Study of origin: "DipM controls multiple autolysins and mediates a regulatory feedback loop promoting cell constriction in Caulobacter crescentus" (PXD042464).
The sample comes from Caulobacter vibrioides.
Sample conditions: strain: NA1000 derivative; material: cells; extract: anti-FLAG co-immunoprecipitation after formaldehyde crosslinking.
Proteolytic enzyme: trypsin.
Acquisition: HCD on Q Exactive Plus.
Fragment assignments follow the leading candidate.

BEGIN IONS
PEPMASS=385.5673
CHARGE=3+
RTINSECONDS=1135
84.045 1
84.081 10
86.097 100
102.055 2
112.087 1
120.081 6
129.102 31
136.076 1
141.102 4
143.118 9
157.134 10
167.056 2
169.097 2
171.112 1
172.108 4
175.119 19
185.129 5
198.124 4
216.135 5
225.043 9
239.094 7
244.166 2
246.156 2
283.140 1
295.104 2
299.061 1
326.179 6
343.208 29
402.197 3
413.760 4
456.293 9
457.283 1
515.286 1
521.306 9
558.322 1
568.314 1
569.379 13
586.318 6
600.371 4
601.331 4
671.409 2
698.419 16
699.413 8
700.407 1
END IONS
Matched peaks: {"y1 +R": 175.119, "y2 +A": 246.156, "y3 +P": 343.208, "y3²⁺": 172.108, "y4 +I": 456.293, "y5 +I": 569.379, "y6 +E": 698.419, "y7²⁺ +K": 413.760, "y10²⁺ +AGS": 521.306, "b2 +IA": 185.129, "b5 +GSK": 457.283, "b6 +E": 586.318, "y3-NH3": 326.179, "b6-H2O": 568.314, "a2": 157.134, "a6": 558.322, "int(PA-CO)": 141.102, "int(PA)": 169.097, "int(SK-H2O)": 198.124, "int(SK)": 216.135, "int(GSKE)": 402.197, "E-H2O immonium": 84.045, "K-NH3 immonium": 84.081, "L/I immonium": 86.097, "E immonium": 102.055, "R-NH3 immonium": 112.087}
Leading candidate: IAGSKEIIPAR
Certainty: very high, 99%
Elemental formula: C51H91N15O15; Precursor mass error: -1.6 ppm; Share of listed intensity explained: 74%; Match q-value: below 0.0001; Protein: Ribosome-binding ATPase YchF (ychF, A0A0H3C709); Measured neutral mass: 1153.680 Da